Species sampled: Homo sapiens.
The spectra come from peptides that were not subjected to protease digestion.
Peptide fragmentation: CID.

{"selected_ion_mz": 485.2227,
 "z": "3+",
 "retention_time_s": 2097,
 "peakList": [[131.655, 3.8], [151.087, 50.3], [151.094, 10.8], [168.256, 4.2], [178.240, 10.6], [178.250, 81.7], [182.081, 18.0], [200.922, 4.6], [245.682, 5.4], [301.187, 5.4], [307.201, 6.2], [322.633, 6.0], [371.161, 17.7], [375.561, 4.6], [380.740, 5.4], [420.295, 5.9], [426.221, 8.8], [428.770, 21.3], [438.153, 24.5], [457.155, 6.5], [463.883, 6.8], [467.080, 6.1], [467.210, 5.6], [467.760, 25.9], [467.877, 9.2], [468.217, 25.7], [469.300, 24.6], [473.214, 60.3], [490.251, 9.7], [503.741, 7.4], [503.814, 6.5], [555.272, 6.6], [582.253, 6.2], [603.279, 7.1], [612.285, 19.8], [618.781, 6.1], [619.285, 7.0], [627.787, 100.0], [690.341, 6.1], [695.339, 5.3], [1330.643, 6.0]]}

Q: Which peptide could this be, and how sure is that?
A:
1. ETDEQRLRDEY, very strong

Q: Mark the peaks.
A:
- 627.79: b10-H2O++
- 612.29: y9++
- 182.08: y1+
- 371.16: b6-H2O++
- 490.25: y7++
- 426.22: y6++
- 603.28: y9-H2O++
- 457.16: b4-H2O+
- 582.25: y4+
- 695.34: y5+